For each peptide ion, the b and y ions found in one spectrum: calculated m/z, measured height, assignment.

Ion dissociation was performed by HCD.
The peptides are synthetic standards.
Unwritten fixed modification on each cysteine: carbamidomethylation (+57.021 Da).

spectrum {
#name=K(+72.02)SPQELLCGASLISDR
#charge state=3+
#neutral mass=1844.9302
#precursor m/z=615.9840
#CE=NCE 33
175.119	44.0 [y(1)]
245.635	1.1 [y(4)++]
257.137	1.3 [b(4)++]
288.155	9.7 [b(2)]
290.146	5.4 [y(2)]
321.658	4.8 [b(5)++]
377.178	34.9 [y(3)]
378.200	6.0 [b(6)++]
385.208	2.5 [b(3)]
434.742	6.0 [b(7)++]
489.737	1.1 [y(9)++]
490.262	69.0 [y(4)]
513.267	10.6 [b(4)]
543.268	1.4 [b(9)++]
603.346	33.7 [y(5)]
642.309	60.9 [b(5)]
690.378	80.3 [y(6)]
755.393	66.8 [b(6)]
761.415	23.1 [y(7)]
818.437	100.0 [y(8)]
868.477	20.3 [b(7)]
1085.530	1.3 [b(9)]
}

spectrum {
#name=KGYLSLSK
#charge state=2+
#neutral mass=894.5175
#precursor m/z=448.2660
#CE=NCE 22
147.113	14.0 [y(1)]
234.145	13.0 [y(2)]
349.187	2.0 [b(3)]
434.261	8.0 [y(4)]
462.271	4.0 [b(4)]
547.345	7.0 [y(5)]
549.303	2.0 [b(5)]
662.387	10.0 [b(6)]
710.408	15.0 [y(6)]
749.419	19.0 [b(7)]
767.430	100.0 [y(7)]
}

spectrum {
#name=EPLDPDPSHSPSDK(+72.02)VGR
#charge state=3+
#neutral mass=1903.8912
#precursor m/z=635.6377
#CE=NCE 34
175.119	75.1 [y(1)]
227.103	100.0 [b(2)]
232.140	17.5 [y(2)]
331.209	7.6 [y(3)]
415.722	7.2 [y(7)++]
527.767	14.0 [y(9)++]
531.325	19.0 [y(4)]
586.765	7.4 [b(11)++]
619.810	53.1 [y(11)++]
677.323	13.4 [y(12)++]
725.850	57.4 [y(13)++]
733.384	7.0 [y(6)]
830.437	68.2 [y(7)]
837.386	11.0 [b(15)++]
917.469	43.0 [y(8)]
1054.528	21.5 [y(9)]
1141.560	7.5 [y(10)]
1238.612	8.9 [y(11)]
}

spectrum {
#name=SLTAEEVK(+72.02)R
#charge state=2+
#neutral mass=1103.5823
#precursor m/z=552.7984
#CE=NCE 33
175.119	66.7 [y(1)]
201.123	41.6 [b(2)]
302.171	27.3 [b(3)]
302.177	27.3 [y(4)++]
373.208	3.2 [b(4)]
375.235	7.6 [y(2)]
474.303	16.2 [y(3)]
509.282	11.5 [y(8)++]
603.346	30.6 [y(4)]
732.389	50.0 [y(5)]
803.426	47.6 [y(6)]
904.473	100.0 [y(7)]
}

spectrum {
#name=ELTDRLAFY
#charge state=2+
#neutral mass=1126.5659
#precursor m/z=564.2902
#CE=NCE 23
182.081	100.0 [y(1)]
243.134	9.0 [b(2)]
329.150	43.0 [y(2)]
400.187	2.0 [y(3)]
400.219	1.0 [b(7)++]
443.227	3.0 [y(7)++]
473.753	7.0 [b(8)++]
615.310	1.0 [b(5)]
669.372	3.0 [y(5)]
728.394	4.0 [b(6)]
784.399	5.0 [y(6)]
799.431	27.0 [b(7)]
885.446	30.0 [y(7)]
946.499	32.0 [b(8)]
}

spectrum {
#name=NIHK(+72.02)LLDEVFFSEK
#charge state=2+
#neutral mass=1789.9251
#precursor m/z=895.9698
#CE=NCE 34
147.113	51.3 [y(1)]
228.134	13.0 [b(2)]
276.155	23.2 [y(2)]
363.187	66.8 [y(3)]
365.193	100.0 [b(3)]
510.256	60.4 [y(4)]
518.277	4.0 [b(8)++]
565.309	76.9 [b(4)]
657.324	67.4 [y(5)]
678.393	40.5 [b(5)]
756.393	20.1 [y(6)]
782.406	55.0 [y(12)++]
791.477	12.9 [b(6)]
885.435	21.9 [y(7)]
906.504	21.2 [b(7)]
1000.462	32.6 [y(8)]
1035.547	44.3 [b(8)]
1113.546	59.4 [y(9)]
1134.615	30.7 [b(9)]
1226.630	75.8 [y(10)]
1281.684	11.8 [b(10)]
1426.746	44.9 [y(11)]
1428.752	18.3 [b(11)]
1563.805	16.7 [y(12)]
}